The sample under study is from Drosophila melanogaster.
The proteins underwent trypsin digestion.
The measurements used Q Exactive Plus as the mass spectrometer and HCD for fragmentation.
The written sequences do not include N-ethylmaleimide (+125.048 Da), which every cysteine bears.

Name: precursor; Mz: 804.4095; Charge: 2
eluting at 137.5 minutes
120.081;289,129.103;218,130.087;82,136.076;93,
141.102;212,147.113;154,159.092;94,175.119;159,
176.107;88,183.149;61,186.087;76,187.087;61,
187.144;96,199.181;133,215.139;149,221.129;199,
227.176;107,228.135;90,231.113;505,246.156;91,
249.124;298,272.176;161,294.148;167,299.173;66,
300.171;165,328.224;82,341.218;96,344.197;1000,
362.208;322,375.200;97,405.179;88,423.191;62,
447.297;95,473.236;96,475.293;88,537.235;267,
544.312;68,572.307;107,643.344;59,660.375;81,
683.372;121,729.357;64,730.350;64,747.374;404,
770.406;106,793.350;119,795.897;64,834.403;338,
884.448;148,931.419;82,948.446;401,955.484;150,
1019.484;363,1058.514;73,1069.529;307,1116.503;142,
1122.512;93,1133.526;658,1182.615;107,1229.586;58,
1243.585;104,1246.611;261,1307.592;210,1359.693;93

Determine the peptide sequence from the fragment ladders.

For precursor m/z 804.4095 and charge 2+: neutral mass 1606.804 Da.

y ladder, starting at 19.018 for water plus a proton, read from the C-terminus:
y1 147.113: +128.095 = K
y2 294.148: +147.035 = M(+15.99)
y3 423.191: +129.043 = E
y4 537.235: +114.044 = N
y6 747.374: +210.139 = a gap that could be L/I + P
y7 834.403: +87.029 = S
y8 948.446: +114.043 = N
y9 1019.484: +71.038 = A
y10 1133.526: +114.042 = N
y11 1246.611: +113.085 = L/I
y12 1359.693: +113.082 = L/I
Final y -> MH+: 248.12 = a gap that could be F + T

Beginning at a proton (1.007), read the b ions from the N-terminus:
b2 249.124: +248.117 = a gap that could be F + T
b3 362.208: +113.084 = L/I
b4 475.293: +113.085 = L/I
b6 660.375: +185.082 = a gap that could be A + N, or G + Q

That gives [248.117]LLNANS[210.139]NEM[Oxidation]K; these steps do not settle the rest. Mass does not tell L from I, so L stands for either.

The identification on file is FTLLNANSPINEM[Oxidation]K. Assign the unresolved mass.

248.117 Da is FT, whose residues add up to 248.116.
210.139 Da is PI, whose residues add up to 210.137.
Its calculated mass is 1606.802 Da, and the precursor gives 1606.804.

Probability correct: 99%
Marked peaks: 120.081: imm. F, 129.103: y(1)-18, 130.087: y(1)-17, 147.113: y(1), 186.087: internal-NA, 187.144: internal-TL-28, 199.181: internal-LL-28, 215.139: internal-TL, 221.129: a(2), 227.176: internal-LL, 228.135: internal-LN, 231.113: b(2)-18, 249.124: b(2), 294.148: y(2), 299.173: internal-LNA, 328.224: internal-TLL, 341.218: internal-LLN, 344.197: b(3)-18, 362.208: b(3), 405.179: y(3)-18, 423.191: y(3), 447.297: a(4), 473.236: y(4)-64, 475.293: b(4), 537.235: y(4), 572.307: b(5)-17, 643.344: b(6)-17, 660.375: b(6), 683.372: y(6)-64, 729.357: y(6)-18, 730.350: y(6)-17, 747.374: y(6), 770.406: y(7)-64, 795.897: parent-17^2+, 834.403: y(7), 884.448: y(8)-64, 931.419: y(8)-17, 948.446: y(8), 955.484: y(9)-64, 1019.484: y(9), 1069.529: y(10)-64, 1116.503: y(10)-17, 1133.526: y(10), 1182.615: y(11)-64, 1229.586: y(11)-17, 1246.611: y(11), 1359.693: y(12)